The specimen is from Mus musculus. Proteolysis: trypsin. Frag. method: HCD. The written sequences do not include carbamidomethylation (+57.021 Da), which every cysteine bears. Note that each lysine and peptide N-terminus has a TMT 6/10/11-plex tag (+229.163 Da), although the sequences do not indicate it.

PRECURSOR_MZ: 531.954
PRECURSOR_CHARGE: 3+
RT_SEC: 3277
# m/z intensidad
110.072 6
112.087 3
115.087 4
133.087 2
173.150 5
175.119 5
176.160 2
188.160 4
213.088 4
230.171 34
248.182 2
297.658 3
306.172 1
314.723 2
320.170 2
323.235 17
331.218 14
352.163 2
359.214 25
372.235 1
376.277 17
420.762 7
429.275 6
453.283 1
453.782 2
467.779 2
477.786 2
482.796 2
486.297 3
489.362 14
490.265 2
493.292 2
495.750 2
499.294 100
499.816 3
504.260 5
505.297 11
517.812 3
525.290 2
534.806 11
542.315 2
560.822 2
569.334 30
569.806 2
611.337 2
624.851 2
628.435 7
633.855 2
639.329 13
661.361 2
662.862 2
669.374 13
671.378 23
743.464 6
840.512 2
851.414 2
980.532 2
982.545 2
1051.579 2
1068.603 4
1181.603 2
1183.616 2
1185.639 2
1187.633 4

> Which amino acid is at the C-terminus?
It is lysine (K).

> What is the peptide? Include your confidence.
EPS[Phospho]NPDRLK, probability 99%

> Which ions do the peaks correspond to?
| m/z | ion |
|---|---|
| 376.277 | y1 |
| 489.362 | y2 |
| 323.235 | y3^2 |
| 429.275 | y5^2 |
| 486.297 | y6^2 |
| 359.214 | b1 |
| 628.435 | y3-NH3 |
| 314.723 | y3-NH3^2 |
| 743.464 | y4-NH3 |
| 372.235 | y4-NH3^2 |
| 840.512 | y5-NH3 |
| 420.762 | y5-NH3^2 |
| 477.786 | y6-NH3^2 |
| 569.334 | y8-H3PO4^2 |
| 525.290 | b3-H3PO4 |
| 639.329 | b4-H3PO4 |
| 851.414 | b6-H3PO4 |
| 504.260 | b7-H3PO4^2 |
| 331.218 | a1 |
| 499.294 | p-H3PO4^3 |
| 213.088 | PD internal |
| 112.087 | imm. R-NH3 |
| 230.171 | tag ion |